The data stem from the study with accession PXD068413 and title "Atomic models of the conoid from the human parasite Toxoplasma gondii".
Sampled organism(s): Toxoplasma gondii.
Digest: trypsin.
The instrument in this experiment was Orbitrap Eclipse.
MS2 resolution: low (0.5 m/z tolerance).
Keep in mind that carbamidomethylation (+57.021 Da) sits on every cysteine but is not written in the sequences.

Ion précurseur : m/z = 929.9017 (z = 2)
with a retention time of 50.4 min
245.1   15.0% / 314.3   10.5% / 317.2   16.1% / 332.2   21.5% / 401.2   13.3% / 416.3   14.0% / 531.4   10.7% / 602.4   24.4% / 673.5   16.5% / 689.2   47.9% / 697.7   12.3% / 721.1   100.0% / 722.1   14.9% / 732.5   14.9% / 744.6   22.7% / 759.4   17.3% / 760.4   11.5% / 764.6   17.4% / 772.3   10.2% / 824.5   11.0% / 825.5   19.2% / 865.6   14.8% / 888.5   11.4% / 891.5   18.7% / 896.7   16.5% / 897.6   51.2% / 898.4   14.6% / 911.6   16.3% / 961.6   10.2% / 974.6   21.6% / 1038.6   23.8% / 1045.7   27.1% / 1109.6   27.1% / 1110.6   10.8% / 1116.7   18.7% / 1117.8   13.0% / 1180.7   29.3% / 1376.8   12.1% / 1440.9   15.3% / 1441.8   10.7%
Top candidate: DESSPYAAM(ox)M(ox)AAADVAAR
Reliability: 0.99
Theoretical neutral mass: 1857.7873 Da
Precursor error: +0.8 ppm
Share of listed intensity explained: 54%
Bonds covered: 13 of 17
Protein match: Ribosomal protein RPS14 (RPS14, A0A125YXW1)
Protein positions: 72-89
Organism: Toxoplasma gondii
Observed mass: 1857.789 Da
Annotated peaks:
245.1 b(2)
314.3 b(3)-H2O
317.2 y(3)
332.2 b(3)
401.2 b(4)-H2O
416.3 y(4)
531.4 y(5)
602.4 y(6)
673.5 y(7)
721.1 y(14)(2+)
732.5 b(7)-H2O
744.6 y(8)
764.6 y(15)(2+)
891.5 y(9)
1038.6 y(10)
1109.6 y(11)
1110.6 y(11) isotope
1180.7 y(12)
1440.9 y(14)
1441.8 y(14) isotope